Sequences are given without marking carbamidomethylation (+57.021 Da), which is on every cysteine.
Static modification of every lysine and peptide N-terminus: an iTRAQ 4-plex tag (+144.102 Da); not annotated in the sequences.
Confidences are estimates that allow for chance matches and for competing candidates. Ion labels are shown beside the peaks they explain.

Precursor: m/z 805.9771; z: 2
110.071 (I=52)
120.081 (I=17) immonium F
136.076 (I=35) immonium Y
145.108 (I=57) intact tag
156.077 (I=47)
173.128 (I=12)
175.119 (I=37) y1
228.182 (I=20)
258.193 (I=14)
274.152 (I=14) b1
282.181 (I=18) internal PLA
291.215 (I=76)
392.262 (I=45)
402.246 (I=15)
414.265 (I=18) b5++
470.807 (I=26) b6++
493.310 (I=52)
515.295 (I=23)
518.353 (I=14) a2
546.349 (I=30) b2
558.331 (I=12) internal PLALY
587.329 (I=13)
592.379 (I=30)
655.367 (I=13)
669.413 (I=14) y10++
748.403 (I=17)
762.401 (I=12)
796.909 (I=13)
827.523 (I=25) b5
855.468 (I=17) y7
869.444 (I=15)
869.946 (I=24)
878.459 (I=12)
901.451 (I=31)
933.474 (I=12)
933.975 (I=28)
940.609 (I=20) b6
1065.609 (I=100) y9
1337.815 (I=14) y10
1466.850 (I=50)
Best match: EKPLALYVFSR (firm)
Monoisotopic mass: 1609.9435 Da; Matched intensity: 43%; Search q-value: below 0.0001

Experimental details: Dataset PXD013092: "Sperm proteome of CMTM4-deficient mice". Sample origin: Mus musculus. The sample: material: sperm; itraq mix: Cmtm4 knockout and wild type. The sample was digested using trypsin. For these measurements the instrument was Q Exactive.